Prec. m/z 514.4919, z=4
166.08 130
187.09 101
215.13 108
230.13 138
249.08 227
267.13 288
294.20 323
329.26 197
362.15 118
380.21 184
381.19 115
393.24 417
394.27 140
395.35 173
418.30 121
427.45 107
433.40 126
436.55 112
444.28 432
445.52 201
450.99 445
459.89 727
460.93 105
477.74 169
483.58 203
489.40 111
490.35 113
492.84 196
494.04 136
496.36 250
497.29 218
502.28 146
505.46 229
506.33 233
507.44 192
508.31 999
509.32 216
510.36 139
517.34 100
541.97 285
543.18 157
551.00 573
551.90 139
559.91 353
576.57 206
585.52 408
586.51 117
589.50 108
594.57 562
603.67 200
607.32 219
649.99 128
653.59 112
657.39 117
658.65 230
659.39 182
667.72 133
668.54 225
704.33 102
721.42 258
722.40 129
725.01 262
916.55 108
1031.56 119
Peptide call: EHIASHNELSSENVDVM[+15.9949]K - 99%
PTMs: oxidation on M17
Precursor mass error: +0.5 ppm
Explained intensity: 45%
Bond coverage: 11 of 17
Source protein: Histidine triad (HIT) protein (Ccel_2095, B8I407)
Species: Ruminiclostridium cellulolyticum
Order taken from the database: E1-H2, A4-N7, S11-E12, M17-K18
Fragment annotation:
294.20 → y2 +M[+15.9949]K
393.24 → y3 +V
508.31 → y4 +D
607.32 → y5 +V
721.42 → y6 +N
267.13 → b2 +EH
380.21 → b3 +I
395.35 → b7^2
459.89 → b8^2 +E
1031.56 → b9 +L
559.91 → b10^2 +S
725.01 → b13^2 +SEN
704.33 → y6-NH3
249.08 → b2-H2O
362.15 → b3-H2O
551.00 → b10-H2O^2
594.57 → b11-H2O^2
394.27 → y3 M+1
509.32 → y4 M+1
722.40 → y6 M+1

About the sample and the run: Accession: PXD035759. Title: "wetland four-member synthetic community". The protein sample was treated with trypsin for digestion. Data were collected with HCD fragmentation on LTQ Orbitrap Elite. Low-resolution MS/MS; allow 0.5 m/z on fragment masses.